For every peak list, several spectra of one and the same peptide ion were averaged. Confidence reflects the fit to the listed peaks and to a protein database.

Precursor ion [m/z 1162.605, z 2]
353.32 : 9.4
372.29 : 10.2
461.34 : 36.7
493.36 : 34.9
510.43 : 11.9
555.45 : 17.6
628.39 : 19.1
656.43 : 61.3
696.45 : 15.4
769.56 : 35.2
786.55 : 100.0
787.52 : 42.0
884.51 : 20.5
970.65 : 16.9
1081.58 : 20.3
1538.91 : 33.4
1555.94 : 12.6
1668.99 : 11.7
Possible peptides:
* NGALHYIDTIQQALPDIAWGK - 90%
Mods: none
Chemical formula: C106H162N28O31
Calculated monoisotopic mass: 2323.1961 Da
Bond coverage: 7 of 20
Fragment assignments: 461.34: y4 | 786.55: y7 | 970.65: y9 | 1555.94: y14 | 1668.99: y15 | 493.36: b5 | 656.43: b6 | 769.56: b7 | 884.51: b8 | 1538.91: b14 | 372.29: y3-18 | 628.39: a6 | 1081.58: b10-17 or y10-17 | 787.52: y7 isotope

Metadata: The analysed material came from Zea mays. The fragments were produced by HCD. Expect fragment mass errors of up to 0.5 m/z.